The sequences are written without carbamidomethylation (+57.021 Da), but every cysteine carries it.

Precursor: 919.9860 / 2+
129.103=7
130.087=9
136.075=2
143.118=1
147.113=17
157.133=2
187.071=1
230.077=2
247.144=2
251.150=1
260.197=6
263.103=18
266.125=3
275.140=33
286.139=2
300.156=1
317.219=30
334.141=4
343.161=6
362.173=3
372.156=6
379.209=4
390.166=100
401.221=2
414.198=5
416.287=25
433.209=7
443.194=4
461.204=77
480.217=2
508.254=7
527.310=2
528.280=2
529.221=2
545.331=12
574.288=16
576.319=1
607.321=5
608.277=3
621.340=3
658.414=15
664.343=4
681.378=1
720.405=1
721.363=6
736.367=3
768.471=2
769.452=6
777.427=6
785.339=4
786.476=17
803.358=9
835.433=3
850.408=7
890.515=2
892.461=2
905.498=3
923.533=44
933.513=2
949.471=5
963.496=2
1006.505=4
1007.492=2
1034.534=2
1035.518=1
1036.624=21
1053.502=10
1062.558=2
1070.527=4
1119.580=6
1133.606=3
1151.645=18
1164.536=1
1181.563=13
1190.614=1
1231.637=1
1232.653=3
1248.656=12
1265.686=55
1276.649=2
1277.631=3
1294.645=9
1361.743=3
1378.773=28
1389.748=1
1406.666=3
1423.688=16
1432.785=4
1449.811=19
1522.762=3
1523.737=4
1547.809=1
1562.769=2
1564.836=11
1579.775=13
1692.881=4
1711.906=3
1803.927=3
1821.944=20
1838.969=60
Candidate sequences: {"(fo)-VFDALNDIHQLEVGIK": 0.75}
Neutral mass: 1837.957 Da
Peak identities:
m/z 129.103: y1-H2O
m/z 130.087: y1-NH3
m/z 147.113: y1
m/z 187.071: int(DA)
m/z 230.077: int(ND)
m/z 247.144: a2
m/z 251.150: int(IH)
m/z 260.197: y2
m/z 263.103: int(FD)
m/z 266.125: int(HQ)
m/z 275.140: b2
m/z 286.139: int(EVG)
m/z 300.156: int(DAL)
m/z 317.219: y3
m/z 334.141: int(FDA)
m/z 343.161: int(LND)
m/z 362.173: a3
m/z 372.156: b3-H2O
m/z 379.209: int(IHQ)
m/z 390.166: b3
m/z 414.198: int(DALN)
m/z 416.287: y4
m/z 433.209: a4
m/z 443.194: b4-H2O
m/z 461.204: b4
m/z 480.217: int(NDIH)
m/z 508.254: int(HQLE)
m/z 545.331: y5
m/z 574.288: b5
m/z 658.414: y6
m/z 681.378: y12-NH3++
m/z 769.452: y7-NH3
m/z 786.476: y7
m/z 803.358: b7
m/z 923.533: y8
m/z 1036.624: y9
m/z 1053.502: b9
m/z 1151.645: y10
m/z 1164.536: b10-NH3
m/z 1181.563: b10
m/z 1248.656: y11-NH3
m/z 1265.686: y11
m/z 1294.645: b11
m/z 1361.743: y12-NH3
m/z 1378.773: y12
m/z 1406.666: b12-NH3
m/z 1423.688: b12
m/z 1432.785: y13-NH3
m/z 1449.811: y13
m/z 1522.762: b13
m/z 1547.809: y14-NH3
m/z 1564.836: y14
m/z 1579.775: b14
m/z 1711.906: y15
m/z 1838.969: parent

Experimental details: Sample origin: Sordaria macrospora. The protein sample was treated with trypsin for digestion. Data were collected on Q Exactive HF. Fragment m/z values are singly charged equivalents where a charge could be assigned, and as recorded otherwise.